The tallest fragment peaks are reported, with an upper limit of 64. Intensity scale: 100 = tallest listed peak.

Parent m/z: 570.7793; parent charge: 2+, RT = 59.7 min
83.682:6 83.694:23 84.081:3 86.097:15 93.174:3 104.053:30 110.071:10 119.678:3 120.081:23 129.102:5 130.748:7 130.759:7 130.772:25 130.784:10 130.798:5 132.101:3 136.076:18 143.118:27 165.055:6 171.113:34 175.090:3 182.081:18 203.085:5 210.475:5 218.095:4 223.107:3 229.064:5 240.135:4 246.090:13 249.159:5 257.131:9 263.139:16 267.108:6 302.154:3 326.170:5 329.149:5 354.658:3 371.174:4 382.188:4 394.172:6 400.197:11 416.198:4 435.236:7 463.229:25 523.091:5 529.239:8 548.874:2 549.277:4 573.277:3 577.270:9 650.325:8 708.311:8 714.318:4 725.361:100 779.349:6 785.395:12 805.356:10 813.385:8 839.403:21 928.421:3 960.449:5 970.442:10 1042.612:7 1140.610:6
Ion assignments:
104.053: M immonium
110.071: H immonium
120.081: F immonium
143.118: a(2)
171.113: b(2)
175.090: internal-AM-CO
203.085: internal-AM
218.095: internal-MN-CO
246.090: internal-MN
263.139: y(2)
267.108: internal-EH
302.154: b(3)
326.170: internal-PVE
382.188: y(3)-H2O
400.197: y(3)
416.198: b(4)
463.229: internal-PVEH
529.239: y(4)
725.361: y(6)
839.403: y(7)
970.442: y(8)
Peptide candidates: {"VAMNPVEHPF": "firm"}
Modifications: none; Elemental formula: C52H77N13O14S; Precursor mass error: +0.6 ppm; Matched intensity: 54%; Backbone bonds with an ion: 6 of 9; From protein: Large ribosomal subunit protein uL2 (RPL8, P62917); Protein positions: 202-211; Order not shown by the fragments: V1-A2, P5-V6, P9-F10

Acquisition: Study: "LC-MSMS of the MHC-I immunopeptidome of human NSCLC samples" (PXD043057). Species sampled: Homo sapiens. Sample details: material: lung tumor tissue; clinical group: non-small cell lung carcinoma; extract: MHC class I immunoprecipitation (W6/32), eluted peptides. No protease step here; the peptides were measured undigested. What were the spectra measured on? orbitrap.